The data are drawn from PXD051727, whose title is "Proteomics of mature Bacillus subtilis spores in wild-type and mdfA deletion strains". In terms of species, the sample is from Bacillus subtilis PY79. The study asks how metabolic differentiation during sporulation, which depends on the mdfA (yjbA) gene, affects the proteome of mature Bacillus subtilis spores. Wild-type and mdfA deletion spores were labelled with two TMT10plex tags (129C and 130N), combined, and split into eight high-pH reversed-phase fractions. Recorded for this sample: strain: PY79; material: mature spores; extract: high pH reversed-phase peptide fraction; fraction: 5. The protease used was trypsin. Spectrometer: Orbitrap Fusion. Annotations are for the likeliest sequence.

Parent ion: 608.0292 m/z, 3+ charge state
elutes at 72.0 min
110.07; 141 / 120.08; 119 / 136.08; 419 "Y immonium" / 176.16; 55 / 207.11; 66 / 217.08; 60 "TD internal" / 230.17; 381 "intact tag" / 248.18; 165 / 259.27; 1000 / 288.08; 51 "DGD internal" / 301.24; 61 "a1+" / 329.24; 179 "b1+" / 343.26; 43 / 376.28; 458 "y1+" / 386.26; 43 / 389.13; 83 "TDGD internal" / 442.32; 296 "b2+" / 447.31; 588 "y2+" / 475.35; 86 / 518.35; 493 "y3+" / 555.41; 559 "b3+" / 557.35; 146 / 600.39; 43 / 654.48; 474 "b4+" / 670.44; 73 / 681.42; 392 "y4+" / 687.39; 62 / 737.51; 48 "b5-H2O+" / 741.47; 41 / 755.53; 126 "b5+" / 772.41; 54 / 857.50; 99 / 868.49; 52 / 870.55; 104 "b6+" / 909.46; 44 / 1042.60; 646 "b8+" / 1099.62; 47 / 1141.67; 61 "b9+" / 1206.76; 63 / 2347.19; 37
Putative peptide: [TMT6plex]-VILVTDGDVYAAK[TMT6plex] (confident, 99%)
Molecular formula: C78[13C]8H142N16[15N]2O24
Precursor error: +0.2 ppm
Matched intensity: 69%
Backbone bonds with an ion: 11 of 12
Source protein: Stage V sporulation protein AE (spoVAEA, P40870)
Protein positions: 7-19
Taxon: Bacillus subtilis
Order not shown by the fragments: G7-D8